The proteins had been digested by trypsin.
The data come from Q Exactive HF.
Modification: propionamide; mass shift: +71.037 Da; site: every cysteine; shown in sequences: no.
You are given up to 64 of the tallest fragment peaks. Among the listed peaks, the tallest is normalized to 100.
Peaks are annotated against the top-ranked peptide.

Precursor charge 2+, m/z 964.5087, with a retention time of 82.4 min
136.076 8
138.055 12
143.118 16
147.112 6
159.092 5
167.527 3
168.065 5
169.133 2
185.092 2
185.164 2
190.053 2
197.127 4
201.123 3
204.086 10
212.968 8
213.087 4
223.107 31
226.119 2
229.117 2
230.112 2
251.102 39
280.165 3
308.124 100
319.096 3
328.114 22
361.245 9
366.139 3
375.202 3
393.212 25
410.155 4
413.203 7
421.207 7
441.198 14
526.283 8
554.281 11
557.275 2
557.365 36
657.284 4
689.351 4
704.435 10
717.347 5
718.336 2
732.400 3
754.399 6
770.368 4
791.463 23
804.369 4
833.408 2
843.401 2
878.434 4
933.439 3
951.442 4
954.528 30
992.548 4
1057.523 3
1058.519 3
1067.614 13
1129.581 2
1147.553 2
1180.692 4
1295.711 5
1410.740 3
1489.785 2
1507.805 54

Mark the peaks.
{"imm Y": 136.08, "y1": 147.11, "internal PV-CO": 169.13, "internal PD-CO": 185.09, "internal PV": 197.13, "internal VT": 201.12, "internal PD": 213.09, "a2": 223.11, "internal DL": 229.12, "b2": 251.10, "b3": 308.12, "internal PDD": 328.11, "y3": 361.25, "a4": 393.21, "b4": 421.21, "internal IPDD": 441.20, "internal PDDLL": 554.28, "y5": 557.37, "y6": 704.44, "internal PDDLLY": 717.35, "y13 2+": 754.40, "y7": 791.46, "y8": 954.53, "y9": 1067.61, "y10": 1180.69, "y11": 1295.71, "y12": 1410.74, "y13-H2O": 1489.79, "y13": 1507.81}

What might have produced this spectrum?
1. SYGIPDDLLYSFPVTIK	99%

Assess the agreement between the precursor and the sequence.
Compared with the calculated m/z (964.5062), the error amounts to +2.6 ppm.

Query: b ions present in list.
b2, b3 and b4.

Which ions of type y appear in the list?
y1, y3, y5, y6, y7, y8, y9, y10, y11, y12 and y13.

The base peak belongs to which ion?
The signal at m/z 308.124 corresponds to b3, namely the first 3 residues (SYG), charge 1+.